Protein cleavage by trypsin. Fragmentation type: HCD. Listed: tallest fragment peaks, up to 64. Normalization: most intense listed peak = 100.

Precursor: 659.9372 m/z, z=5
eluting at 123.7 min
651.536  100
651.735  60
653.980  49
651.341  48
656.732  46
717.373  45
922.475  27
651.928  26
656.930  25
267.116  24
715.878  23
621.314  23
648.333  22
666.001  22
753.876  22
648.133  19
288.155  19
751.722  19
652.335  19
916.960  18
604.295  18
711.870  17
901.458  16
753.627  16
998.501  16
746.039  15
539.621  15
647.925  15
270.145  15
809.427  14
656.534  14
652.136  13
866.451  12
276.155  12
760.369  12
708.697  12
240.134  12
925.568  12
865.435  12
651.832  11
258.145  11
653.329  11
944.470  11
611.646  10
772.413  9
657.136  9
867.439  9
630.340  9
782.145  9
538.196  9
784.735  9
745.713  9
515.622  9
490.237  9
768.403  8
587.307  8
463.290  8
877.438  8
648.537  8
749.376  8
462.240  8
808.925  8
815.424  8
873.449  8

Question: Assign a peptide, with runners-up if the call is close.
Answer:
- [Carbamyl]-KLKGTEDEVEKYSESVKEAQEKLEQAEK [99%]

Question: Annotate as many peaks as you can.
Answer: y2 at 276.155, y5 at 604.295, y6 at 717.373, y10++ at 587.307, y11++ at 651.832, y12++ at 715.878, y14++ at 808.925, y14+++ at 539.621, y15++ at 873.449, y16++ at 916.960, y16+++ at 611.646, y17++ at 998.501, y17+++ at 666.001, y18+++ at 708.697, y19+++ at 751.722, y20+++ at 784.735, b7 at 815.424, b8 at 944.470, y2-H2O at 258.145, prec-NH3^5 at 656.534, prec-NH3^5 13C at 656.732, prec-NH3^5 13C2 at 656.930, prec-NH3^5 13C3 at 657.136, y14++ 13C at 809.427

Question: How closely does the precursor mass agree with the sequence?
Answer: The calculated m/z is 659.9366, so the error is +0.9 ppm.